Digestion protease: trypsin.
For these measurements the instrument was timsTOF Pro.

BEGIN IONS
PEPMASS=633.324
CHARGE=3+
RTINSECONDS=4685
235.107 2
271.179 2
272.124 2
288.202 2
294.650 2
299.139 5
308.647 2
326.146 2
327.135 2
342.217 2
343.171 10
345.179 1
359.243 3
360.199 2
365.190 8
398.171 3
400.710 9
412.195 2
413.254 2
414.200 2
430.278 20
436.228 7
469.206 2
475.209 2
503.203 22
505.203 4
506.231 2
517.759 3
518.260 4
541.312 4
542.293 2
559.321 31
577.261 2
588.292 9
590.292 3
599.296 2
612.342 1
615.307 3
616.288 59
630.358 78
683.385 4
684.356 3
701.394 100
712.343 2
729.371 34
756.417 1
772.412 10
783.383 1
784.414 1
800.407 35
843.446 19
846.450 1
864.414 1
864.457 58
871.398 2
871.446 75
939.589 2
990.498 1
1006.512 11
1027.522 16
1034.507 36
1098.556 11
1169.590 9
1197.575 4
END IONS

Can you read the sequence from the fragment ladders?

The precursor, m/z 633.324 with charge state 3+, has neutral mass 1896.950 Da.

The y series is read from the C-terminus and starts from water plus a proton (19.018):
y2 288.202: +269.184 = a gap, perhaps L/I + R
y3 359.243: +71.041 = A
y4 430.278: +71.035 = A
y5 559.321: +129.043 = E
y6 630.358: +71.037 = A
y7 701.394: +71.036 = A
y8 864.457: +163.063 = Y
y9 1027.522: +163.065 = Y
y10 1098.556: +71.034 = A
y11 1169.590: +71.034 = A
Mass difference, last y ion to MH+: 728.37 = a gap, not read here

b ladder as read from the N-terminus, with a proton (1.007) as the base:
b 343.171: +342.164 = a gap, perhaps R + W
b 503.203: +160.032 = C(+57.02)
b 616.288: +113.085 = L/I
b 729.371: +113.083 = L/I
b 800.407: +71.036 = A
b 871.446: +71.039 = A
b 1034.507: +163.061 = Y
b 1197.575: +163.068 = Y

The steps fix (342.164 Da)C[+57.0215]LLAAYYAAEAA(269.184 Da), where a mass stands for residues that they leave open. Read L as L or I.

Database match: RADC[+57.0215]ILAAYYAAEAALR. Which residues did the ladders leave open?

The gap of 342.164 is RAD, calculated 342.165.
The gap of 269.184 is LR, calculated 269.185.
Its calculated mass is 1896.952 Da, and the precursor gives 1896.950.

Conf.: 0.99
Peak identities: {"288.202": "y2", "359.243": "y3", "430.278": "y4", "559.321": "y5", "630.358": "y6", "701.394": "y7", "864.457": "y8", "1027.522": "y9", "1098.556": "y10", "1169.590": "y11", "343.171": "b3", "503.203": "b4", "616.288": "b5", "308.647": "b5^2+", "729.371": "b6", "365.190": "b6^2+", "800.407": "b7", "400.710": "b7^2+", "871.446": "b8", "436.228": "b8^2+", "1034.507": "b9", "517.759": "b9^2+", "1197.575": "b10", "599.296": "b10^2+", "271.179": "y2-NH3", "342.217": "y3-NH3", "413.254": "y4-NH3", "541.312": "y5-H2O", "542.293": "y5-NH3", "612.342": "y6-H2O", "683.385": "y7-H2O", "846.450": "y8-H2O", "326.146": "b3-NH3", "712.343": "b6-NH3", "783.383": "b7-NH3", "475.209": "a4", "588.292": "a5", "772.412": "a7", "843.446": "a8", "1006.512": "a9", "235.107": "int. AY", "272.124": "int. AAE", "299.139": "int. YY-CO", "327.135": "int. YY", "398.171": "int. AYY", "469.206": "int. AAYY", "518.260": "b9^2+ M+1"}